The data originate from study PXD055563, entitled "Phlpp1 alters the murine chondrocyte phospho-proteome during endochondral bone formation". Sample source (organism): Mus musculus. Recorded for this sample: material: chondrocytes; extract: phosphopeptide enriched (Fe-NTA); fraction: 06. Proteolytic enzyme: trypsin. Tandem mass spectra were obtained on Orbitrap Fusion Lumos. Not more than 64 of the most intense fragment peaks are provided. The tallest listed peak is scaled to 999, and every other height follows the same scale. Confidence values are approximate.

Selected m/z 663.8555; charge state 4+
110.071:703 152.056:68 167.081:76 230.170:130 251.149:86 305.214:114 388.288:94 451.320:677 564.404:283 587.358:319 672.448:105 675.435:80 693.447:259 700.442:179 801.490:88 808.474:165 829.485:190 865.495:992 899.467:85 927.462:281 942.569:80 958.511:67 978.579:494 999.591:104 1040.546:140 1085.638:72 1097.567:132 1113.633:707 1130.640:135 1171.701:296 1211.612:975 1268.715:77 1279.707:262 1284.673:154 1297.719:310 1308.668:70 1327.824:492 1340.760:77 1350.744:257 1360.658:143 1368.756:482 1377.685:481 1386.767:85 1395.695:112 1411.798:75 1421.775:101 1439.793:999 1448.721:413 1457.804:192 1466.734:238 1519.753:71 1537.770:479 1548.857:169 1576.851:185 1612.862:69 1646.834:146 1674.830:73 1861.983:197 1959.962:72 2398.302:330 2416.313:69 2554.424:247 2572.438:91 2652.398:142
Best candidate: (tmtpro)-RGS(ph)LELGNPSAAHLGDELK(tmtpro)
Est. probability: 0.99
Also possible: nothing close
PTMs: a TMTpro tag on the N-terminus, phosphorylation on S3 and a TMTpro tag on K19
Molecular formula: C99[13C]14H189N28[15N]4O38P
From protein: Supervillin (Svil, Q8K4L3)
Organism: Mus musculus
Measured neutral mass: 2651.393 Da
Residues whose order the peaks leave open: R1-E5
Peak labels:
110.071 703 imm(H)
152.056 68 unassigned
167.081 76 unassigned
230.170 130 unassigned
251.149 86 int(HL)
305.214 114 whole tag
388.288 94 unassigned
451.320 677 y1
564.404 283 y2
587.358 319 b3-H3PO4
672.448 105 unassigned
675.435 80 y3-H2O
693.447 259 y3
700.442 179 b4-H3PO4
801.490 88 unassigned
808.474 165 y4
829.485 190 b5-H3PO4
865.495 992 y5
899.467 85 a5
927.462 281 b5
942.569 80 b6-H3PO4
958.511 67 unassigned
978.579 494 y6
999.591 104 b7-H3PO4
1040.546 140 b6
1085.638 72 unassigned
1097.567 132 b7
1113.633 707 b8-H3PO4
1130.640 135 unassigned
1171.701 296 unassigned
1211.612 975 b8
1268.715 77 unassigned
1279.707 262 unassigned
1284.673 154 unassigned
1297.719 310 b10-H3PO4
1308.668 70 b9
1327.824 492 unassigned
1340.760 77 unassigned
1350.744 257 unassigned
1360.658 143 unassigned
1368.756 482 b11-H3PO4
1377.685 481 b10-H2O
1386.767 85 unassigned
1395.695 112 b10
1411.798 75 unassigned
1421.775 101 unassigned
1439.793 999 b12-H3PO4
1448.721 413 b11-H2O
1457.804 192 unassigned
1466.734 238 b11
1519.753 71 b12-H2O
1537.770 479 b12
1548.857 169 unassigned
1576.851 185 b13-H3PO4
1612.862 69 y13
1646.834 146 a13
1674.830 73 b13
1861.983 197 b16-H3PO4
1959.962 72 b16
2398.302 330 unassigned
2416.313 69 unassigned
2554.424 247 unassigned
2572.438 91 unassigned
2652.398 142 precursor